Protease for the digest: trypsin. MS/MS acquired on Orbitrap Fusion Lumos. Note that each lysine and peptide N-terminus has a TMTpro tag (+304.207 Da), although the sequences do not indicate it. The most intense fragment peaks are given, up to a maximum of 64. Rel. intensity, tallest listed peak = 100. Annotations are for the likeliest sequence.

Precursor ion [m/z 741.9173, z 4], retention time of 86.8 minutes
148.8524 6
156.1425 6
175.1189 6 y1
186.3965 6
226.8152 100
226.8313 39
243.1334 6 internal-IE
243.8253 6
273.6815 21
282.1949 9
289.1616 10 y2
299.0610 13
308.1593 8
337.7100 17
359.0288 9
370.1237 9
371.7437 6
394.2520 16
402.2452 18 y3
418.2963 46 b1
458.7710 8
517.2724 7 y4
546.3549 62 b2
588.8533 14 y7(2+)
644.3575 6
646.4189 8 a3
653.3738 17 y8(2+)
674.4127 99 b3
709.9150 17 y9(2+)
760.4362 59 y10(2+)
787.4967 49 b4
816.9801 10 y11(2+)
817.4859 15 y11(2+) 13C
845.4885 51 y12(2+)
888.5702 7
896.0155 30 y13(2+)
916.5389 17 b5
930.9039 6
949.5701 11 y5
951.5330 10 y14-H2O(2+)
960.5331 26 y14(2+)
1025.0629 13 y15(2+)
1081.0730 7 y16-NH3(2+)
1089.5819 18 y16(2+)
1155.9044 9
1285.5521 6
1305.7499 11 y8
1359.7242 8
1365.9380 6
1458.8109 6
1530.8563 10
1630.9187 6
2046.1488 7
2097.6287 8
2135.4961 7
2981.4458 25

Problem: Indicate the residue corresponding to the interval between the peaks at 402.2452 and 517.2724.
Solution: The separation is 115.0272, consistent with aspartate (D) at residue mass 115.0269.

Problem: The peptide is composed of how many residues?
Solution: It contains 20 residues.

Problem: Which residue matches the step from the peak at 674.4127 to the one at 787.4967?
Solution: The residue matching the gap of 113.0840 is leucine or isoleucine (L/I), residue mass 113.0841.

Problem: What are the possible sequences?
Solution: LQQIEEETGLTIEQVKDINR - confident

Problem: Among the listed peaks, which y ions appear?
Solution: y1, y2, y3, y4, y5, y7, y8, y9, y10, y11, y12, y13, y14, y15 and y16.

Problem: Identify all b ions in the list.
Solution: b1, b2, b3, b4 and b5.

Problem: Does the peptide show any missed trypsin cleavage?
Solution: The sequence shows 1: after K16.